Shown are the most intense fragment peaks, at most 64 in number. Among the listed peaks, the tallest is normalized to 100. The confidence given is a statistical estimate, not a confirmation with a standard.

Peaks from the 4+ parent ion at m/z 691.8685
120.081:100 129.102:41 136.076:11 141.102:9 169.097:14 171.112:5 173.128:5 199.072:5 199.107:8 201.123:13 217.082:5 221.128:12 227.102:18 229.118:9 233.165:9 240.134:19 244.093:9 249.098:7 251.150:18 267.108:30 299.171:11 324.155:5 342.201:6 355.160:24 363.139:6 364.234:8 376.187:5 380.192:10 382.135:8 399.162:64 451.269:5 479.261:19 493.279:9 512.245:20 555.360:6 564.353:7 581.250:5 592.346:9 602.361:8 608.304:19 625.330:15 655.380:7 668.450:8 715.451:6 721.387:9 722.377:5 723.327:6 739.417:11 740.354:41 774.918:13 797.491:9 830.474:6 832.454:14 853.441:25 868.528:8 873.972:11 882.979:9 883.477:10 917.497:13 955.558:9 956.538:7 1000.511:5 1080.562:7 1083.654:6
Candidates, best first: {"LGQKKLEASKPEPAADTFLDLLHEN": "very strong"}
Modifications: none
Calculated mass: 2763.4443 Da
Mass error: +0.2 ppm
Share of listed intensity explained: 78%
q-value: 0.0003
Peak identities: 120.081 [imm. F]; 141.102 [int. PA-CO]; 169.097 [int. PA]; 171.112 [b2+]; 199.072 [int. DT-H2O]; 199.107 [int. PE-CO]; 201.123 [int. LD-CO]; 217.082 [int. DT]; 227.102 [int. PE]; 229.118 [int. LD]; 240.134 [int. PAA]; 244.093 [y2-H2O+]; 249.098 [int. HE-H2O]; 251.150 [int. LH]; 267.108 [int. HE]; 299.171 [b3+]; 324.155 [int. PEP]; 342.201 [int. LDL]; 355.160 [int. PAAD]; 364.234 [int. LLH]; 376.187 [int. FLD]; 380.192 [int. LHE]; 382.135 [y3-NH3+]; 399.162 [y3+]; 479.261 [int. DLLH]; 493.279 [b14+++]; 512.245 [y4+]; 555.360 [b5+]; 608.304 [y5-NH3+]; 625.330 [y5+]; 655.380 [b12++]; 668.450 [b6+]; 723.327 [y6-NH3+]; 739.417 [b14++]; 740.354 [y6+]; 797.491 [b7+]; 832.454 [b16++]; 853.441 [y7+]; 868.528 [b8+]; 873.972 [b17-H2O++]; 882.979 [b17++]; 883.477 [b17++ iso1]; 955.558 [b9+]; 1000.511 [y8+]; 1083.654 [b10+]

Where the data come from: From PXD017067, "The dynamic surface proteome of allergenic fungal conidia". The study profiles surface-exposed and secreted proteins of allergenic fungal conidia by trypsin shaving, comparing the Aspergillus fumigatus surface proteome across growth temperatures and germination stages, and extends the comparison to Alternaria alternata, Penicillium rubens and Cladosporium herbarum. Enzyme used for proteolysis: trypsin. The spectra were recorded on Q Exactive.